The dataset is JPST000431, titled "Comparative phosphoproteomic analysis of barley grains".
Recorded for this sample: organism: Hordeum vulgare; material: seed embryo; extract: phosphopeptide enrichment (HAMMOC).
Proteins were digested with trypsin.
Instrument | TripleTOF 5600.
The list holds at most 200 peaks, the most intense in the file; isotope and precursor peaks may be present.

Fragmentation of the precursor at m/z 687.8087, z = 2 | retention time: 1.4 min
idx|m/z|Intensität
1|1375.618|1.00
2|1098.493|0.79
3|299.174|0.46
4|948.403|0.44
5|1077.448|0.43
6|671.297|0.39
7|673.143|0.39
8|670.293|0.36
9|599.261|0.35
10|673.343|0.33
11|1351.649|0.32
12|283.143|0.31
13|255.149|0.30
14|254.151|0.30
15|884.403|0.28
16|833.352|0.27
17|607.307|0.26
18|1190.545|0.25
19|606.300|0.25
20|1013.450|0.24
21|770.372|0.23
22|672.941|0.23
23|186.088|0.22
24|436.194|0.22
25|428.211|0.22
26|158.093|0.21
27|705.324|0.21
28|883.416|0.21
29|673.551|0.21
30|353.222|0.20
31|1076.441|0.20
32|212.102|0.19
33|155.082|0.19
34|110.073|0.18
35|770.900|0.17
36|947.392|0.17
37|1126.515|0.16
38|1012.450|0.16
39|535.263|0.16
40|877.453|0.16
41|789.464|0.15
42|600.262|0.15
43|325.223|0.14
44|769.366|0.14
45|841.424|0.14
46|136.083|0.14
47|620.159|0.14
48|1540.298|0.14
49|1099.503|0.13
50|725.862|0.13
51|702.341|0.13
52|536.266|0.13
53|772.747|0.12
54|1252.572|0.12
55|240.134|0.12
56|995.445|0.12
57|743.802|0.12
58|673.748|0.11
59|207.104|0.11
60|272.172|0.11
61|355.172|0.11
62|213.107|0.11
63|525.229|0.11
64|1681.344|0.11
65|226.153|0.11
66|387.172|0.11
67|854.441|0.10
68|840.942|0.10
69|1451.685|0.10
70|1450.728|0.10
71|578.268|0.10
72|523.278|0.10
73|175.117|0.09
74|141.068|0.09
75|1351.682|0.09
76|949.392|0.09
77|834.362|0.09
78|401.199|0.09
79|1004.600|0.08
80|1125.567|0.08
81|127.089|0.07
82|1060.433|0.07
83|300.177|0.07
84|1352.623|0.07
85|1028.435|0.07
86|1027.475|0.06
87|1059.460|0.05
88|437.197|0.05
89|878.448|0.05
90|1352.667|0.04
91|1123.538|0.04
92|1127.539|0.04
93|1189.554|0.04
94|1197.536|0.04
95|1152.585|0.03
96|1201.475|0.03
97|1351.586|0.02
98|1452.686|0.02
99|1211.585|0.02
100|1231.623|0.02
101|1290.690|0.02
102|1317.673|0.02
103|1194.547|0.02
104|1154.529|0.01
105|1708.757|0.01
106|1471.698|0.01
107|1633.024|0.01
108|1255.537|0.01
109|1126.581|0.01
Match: NALENYAYNM[Oxidation]R (almost certain)
Monoisotopic mass: 1373.6034 Da | Precursor mass error: -0.4 ppm | Backbone bonds with an ion: 8 of 10 | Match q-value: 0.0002 | Neutral mass: 1373.603 Da | Stretches of unproven order: N1-A2, N9-M10
Marked peaks: 299.174 b3+, 670.293 y5+, 599.261 y4+, 833.352 y6+, 606.300 y5-CH4SO+, 186.088 b2+, 436.194 y3+, 428.211 b4+, 158.093 a2+, 705.324 b6+, 1076.441 y8+, 947.392 y7+, 535.263 y4-CH4SO+, 600.262 y4+ iso1, 525.229 b5-NH3+, 175.117 y1+, 834.362 y6+ iso1, 300.177 b3+ iso1, 437.197 y3+ iso1, 1189.554 y9+